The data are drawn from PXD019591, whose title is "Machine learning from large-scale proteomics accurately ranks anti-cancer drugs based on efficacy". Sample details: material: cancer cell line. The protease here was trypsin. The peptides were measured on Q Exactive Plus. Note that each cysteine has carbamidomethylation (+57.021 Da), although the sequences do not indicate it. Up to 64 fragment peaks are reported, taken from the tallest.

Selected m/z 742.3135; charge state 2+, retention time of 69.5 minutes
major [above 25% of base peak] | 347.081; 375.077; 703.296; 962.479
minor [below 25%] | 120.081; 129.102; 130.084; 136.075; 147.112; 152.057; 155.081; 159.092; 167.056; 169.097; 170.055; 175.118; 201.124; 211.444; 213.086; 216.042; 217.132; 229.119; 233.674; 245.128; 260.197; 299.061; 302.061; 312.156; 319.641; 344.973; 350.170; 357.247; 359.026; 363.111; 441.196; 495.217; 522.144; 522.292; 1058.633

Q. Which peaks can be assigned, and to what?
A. y1 (147.11), y2 (260.20), y4 (522.29), y8 (962.48), b2 (375.08), b3 (522.14), y1-H2O (129.10), y1-NH3 (130.08), a2 (347.08), internal VE-CO (201.12), internal PD (213.09), internal FP-CO (217.13), internal VE (229.12), internal FP (245.13), internal PDV (312.16), internal PDVE (441.20), internal PDVEFD (703.30), imm F (120.08), imm Y (136.08), imm Y(ph) (216.04)

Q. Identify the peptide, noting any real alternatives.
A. MY(ph)FPDVEFDIK
Match confidence: 0.99
Alternative assignments: none

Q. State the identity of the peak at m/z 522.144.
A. m/z 522.144 is assigned as b3, that is, the first 3 residues (MYF), charge 1+.